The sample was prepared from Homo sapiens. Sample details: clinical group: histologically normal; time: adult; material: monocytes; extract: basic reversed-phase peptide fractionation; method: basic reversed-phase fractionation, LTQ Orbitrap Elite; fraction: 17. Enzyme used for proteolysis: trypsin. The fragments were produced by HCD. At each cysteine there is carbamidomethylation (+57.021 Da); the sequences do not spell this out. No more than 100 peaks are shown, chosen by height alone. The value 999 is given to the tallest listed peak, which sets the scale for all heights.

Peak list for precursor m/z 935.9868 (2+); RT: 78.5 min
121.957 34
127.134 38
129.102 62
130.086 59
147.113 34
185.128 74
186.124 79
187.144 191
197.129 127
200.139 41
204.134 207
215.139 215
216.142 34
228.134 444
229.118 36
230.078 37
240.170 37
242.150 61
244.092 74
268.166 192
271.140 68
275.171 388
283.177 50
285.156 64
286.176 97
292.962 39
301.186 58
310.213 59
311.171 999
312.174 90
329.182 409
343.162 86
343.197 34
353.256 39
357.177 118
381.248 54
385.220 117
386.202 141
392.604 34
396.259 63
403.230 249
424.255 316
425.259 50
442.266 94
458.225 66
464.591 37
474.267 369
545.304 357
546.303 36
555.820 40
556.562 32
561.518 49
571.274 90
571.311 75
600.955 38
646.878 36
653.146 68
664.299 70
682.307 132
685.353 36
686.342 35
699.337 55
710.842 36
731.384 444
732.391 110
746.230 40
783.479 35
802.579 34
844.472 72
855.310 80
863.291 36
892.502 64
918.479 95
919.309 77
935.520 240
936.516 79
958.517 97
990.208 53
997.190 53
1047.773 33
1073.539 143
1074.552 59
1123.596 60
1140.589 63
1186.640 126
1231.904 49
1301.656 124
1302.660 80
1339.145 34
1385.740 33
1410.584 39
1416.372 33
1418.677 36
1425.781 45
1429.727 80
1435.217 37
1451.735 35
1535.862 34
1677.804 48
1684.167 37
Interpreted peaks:
ion	m/z
y1+	147.113
y2+	204.134
y3+	275.171
y4+	403.230
y5+	474.267
y6+	545.304
y7+	731.384
y8+	844.472
y9+	958.517
y10+	1073.539
y12+	1301.656
b2+	228.134
b3+	329.182
b4+	442.266
b6+	685.353
b10+	1140.589
y1-H2O+	129.102
y1-NH3+	130.086
y2-H2O+	186.124
y4-H2O+	385.220
y4-NH3+	386.202
b3-H2O+	311.171
b4-H2O+	424.255
a2+	200.139
a3+	301.186
LT-CO internal	187.144
LT-H2O internal	197.129
LT internal	215.139
DL internal	229.118
DN internal	230.078
LQ internal	242.150
QD internal	244.092
AAQ internal	271.140
LDN internal	343.162
TLQ internal	343.197
LQD internal	357.177
TLQD internal	458.225
LT internal iso1	216.142
b3-H2O+ iso1	312.174
b4-H2O+ iso1	425.259
y6+ iso1	546.303
y7+ iso1	732.391
y12+ iso1	1302.660
Ranking:
- [Carbamyl]-ALTLQDLDNIWAAQAGK (very high, 99%)
Modified residues: carbamylation on the N-terminus
Calculated monoisotopic mass: 1869.9585 Da
Precursor error: +0.3 ppm
Matched intensity: 67%
Bond coverage: 15 of 16